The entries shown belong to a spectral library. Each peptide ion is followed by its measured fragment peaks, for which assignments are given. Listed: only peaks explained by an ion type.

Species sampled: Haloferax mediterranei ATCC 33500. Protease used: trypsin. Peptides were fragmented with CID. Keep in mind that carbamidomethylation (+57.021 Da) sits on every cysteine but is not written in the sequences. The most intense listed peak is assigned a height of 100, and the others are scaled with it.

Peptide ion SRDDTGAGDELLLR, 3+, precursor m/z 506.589
74.060 | 25 (imm. T)
84.045 | 23 (imm. E-H2O)
86.095 | 100 (imm. L/I)
88.038 | 27 (imm. D)
175.119 | 29 (y1)
227.110 | 22 (b2-NH3)
288.198 | 37 (y2)
302.095 | 19 (int. GDE)
380.668 | 41 (b8++)
401.285 | 64 (y3)
500.922 | 26 (parent-NH3+++)
514.372 | 65 (y4)
559.244 | 25 (b11++)
614.250 | 23 (b6-H2O)
625.405 | 22 (y5-H2O)
632.261 | 60 (b6)
703.295 | 26 (b7)
760.320 | 28 (b8)
815.453 | 33 (y7)
ID confidence: confident, 99%